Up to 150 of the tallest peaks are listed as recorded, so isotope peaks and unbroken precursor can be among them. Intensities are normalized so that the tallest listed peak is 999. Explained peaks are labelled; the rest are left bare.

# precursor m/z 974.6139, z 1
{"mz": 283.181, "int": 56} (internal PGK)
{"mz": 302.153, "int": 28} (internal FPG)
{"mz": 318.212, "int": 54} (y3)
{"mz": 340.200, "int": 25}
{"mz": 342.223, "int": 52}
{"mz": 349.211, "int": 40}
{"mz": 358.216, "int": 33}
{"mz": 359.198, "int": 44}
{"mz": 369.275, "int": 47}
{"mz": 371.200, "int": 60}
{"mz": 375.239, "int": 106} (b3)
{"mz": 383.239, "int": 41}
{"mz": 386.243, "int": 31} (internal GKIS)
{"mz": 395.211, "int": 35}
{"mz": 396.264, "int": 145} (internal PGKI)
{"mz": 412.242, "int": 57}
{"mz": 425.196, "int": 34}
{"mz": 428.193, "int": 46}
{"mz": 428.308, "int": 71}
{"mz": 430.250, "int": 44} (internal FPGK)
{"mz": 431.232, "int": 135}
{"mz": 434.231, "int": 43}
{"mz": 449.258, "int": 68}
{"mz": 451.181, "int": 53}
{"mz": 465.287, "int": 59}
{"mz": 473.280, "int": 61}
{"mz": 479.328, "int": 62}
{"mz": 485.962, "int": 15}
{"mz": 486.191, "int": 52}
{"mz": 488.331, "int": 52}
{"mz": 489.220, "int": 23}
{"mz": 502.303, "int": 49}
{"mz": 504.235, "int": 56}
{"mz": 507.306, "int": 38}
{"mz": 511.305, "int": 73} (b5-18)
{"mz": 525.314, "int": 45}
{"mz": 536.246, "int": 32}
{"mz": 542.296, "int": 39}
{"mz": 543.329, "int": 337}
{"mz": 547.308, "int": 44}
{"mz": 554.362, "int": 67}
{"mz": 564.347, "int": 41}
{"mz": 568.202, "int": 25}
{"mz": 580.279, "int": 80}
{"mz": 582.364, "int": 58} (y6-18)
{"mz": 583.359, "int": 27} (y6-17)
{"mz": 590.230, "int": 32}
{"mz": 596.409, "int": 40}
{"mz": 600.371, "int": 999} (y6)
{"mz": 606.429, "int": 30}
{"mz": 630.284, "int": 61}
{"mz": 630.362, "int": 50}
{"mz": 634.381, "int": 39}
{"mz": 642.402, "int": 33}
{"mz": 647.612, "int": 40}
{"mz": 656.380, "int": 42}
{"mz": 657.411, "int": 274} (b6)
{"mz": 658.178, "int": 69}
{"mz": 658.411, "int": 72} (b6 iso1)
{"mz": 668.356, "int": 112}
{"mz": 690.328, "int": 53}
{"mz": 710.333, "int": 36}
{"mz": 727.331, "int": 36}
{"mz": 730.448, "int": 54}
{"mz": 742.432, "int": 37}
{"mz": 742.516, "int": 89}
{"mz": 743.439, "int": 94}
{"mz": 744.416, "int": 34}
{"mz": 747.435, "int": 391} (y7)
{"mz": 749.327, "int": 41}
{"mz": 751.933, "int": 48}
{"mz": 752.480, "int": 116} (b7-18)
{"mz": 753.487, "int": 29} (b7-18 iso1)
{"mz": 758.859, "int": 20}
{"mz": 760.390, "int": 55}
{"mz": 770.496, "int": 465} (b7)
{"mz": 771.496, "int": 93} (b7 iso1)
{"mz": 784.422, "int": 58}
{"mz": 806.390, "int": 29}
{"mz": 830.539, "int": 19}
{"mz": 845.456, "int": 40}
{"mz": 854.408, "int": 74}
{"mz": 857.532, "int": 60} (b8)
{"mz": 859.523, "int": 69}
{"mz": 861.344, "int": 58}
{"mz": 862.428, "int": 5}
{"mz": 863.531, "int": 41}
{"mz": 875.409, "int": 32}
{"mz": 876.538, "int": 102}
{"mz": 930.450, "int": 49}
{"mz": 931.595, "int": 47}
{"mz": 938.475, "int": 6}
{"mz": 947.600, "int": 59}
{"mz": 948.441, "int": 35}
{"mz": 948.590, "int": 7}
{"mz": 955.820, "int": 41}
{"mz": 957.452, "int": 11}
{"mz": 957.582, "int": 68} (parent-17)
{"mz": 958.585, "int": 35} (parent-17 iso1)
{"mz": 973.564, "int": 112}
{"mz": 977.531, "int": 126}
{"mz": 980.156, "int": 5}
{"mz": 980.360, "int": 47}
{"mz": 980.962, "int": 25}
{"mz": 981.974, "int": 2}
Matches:
1. KVFPGKISV (98%)
Mass error: +10.8 ppm
Intensity explained: 43%
Cleavages seen: 5 of 8

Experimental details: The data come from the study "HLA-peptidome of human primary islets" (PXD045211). The material is from Homo sapiens. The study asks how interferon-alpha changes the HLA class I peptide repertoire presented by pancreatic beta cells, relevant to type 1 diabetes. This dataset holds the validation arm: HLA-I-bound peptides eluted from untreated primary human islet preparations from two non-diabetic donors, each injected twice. The sample: material: pancreatic islets; clinical group: non-diabetic donor; treatment: none (untreated); extract: HLA class I-bound peptides (W6/32 immunoprecipitation). Which protease was used? None; the peptides were measured undigested. The mass spectrometer used for acquisition was timsTOF SCP.